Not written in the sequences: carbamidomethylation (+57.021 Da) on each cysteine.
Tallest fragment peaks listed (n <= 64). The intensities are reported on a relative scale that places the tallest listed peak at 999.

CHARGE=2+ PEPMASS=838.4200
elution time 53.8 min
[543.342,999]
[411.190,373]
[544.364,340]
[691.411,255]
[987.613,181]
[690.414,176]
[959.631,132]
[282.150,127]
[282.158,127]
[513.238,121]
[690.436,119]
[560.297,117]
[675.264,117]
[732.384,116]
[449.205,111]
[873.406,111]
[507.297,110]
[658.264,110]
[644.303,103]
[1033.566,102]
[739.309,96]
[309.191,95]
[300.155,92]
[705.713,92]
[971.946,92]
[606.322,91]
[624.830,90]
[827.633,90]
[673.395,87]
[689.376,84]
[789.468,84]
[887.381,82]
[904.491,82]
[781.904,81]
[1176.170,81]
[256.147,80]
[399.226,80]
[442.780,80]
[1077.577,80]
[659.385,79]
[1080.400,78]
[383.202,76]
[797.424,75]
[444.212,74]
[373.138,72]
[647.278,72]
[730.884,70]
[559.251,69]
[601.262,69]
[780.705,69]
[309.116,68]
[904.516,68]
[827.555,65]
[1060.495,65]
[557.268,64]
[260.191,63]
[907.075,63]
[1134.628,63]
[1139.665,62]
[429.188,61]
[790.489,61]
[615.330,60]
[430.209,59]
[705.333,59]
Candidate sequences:
#1 [Acetyl]-AVSEQSQDVFPWLK (90%)
Mods: acetylation on the N-terminus | Elemental formula: C77H114N18O24 | Precursor mass error: +0.1 ppm | Matched intensity: 16% | Backbone bonds with an ion: 5 of 13 | Precursor neutral mass: 1674.825 Da | Stretches of unproven order: V2-S3, E4-Q5, S6-Q7, V9-K14
Peak assignments: b3-H2O = 282.150; b3 = 300.155; b4-H2O = 411.190; b5 = 557.268; y9(2+) = 560.297; y10-H2O(2+) = 615.330; y13(2+) = 781.904; y6 = 789.468; b8 = 887.381; y7 = 904.491

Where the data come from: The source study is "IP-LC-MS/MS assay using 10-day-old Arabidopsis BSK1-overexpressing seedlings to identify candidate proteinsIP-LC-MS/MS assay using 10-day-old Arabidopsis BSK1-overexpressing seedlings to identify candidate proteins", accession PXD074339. The sample was sourced from Arabidopsis thaliana. Recorded for this sample: material: seedlings; time: 10 days; extract: anti-GFP immunoprecipitation. The protein sample was treated with trypsin for digestion. Recorded with CID fragmentation (instrument: timsTOF Pro).